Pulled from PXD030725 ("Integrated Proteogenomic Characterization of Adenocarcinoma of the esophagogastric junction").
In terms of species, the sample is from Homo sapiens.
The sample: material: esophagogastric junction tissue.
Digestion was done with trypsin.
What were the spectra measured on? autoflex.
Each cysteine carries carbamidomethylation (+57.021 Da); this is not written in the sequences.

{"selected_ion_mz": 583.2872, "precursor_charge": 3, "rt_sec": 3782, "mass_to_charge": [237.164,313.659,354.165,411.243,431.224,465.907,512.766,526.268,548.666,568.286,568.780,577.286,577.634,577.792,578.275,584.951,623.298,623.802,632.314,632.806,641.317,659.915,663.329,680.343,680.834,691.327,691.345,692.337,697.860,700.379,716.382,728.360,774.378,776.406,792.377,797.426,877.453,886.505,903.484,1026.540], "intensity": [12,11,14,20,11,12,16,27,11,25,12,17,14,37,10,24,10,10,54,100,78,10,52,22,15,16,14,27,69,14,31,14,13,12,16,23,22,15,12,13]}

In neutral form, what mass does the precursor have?
Taking the proton mass 1.00728 off the m/z and then multiplying by 3 gives 1746.840 Da.

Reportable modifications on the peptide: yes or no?
Yes, the peptide has cyclisation to pyroglutamate on the N-terminus.

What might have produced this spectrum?
[-17.0265]-QEILQEFTLHDHVR (confident, 99%)

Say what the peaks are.
ion	m/z
y10-NH3^2	632.806
y10^2	641.317
y11^2	697.860
y10-H2O^2	632.314
y5	663.329
y4	526.268
y9-H2O^2	568.286
y7	877.453
y3	411.243
y9^2	577.286
y8^2	512.766
b3	354.165
y9-NH3^2	568.780
y6	776.406
b5-NH3	578.275

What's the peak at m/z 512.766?
Ion: y8^2. m/z: 512.766. Corresponds to the last 8 residues (FTLHDHVR), charge 2+.

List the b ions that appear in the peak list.
b3.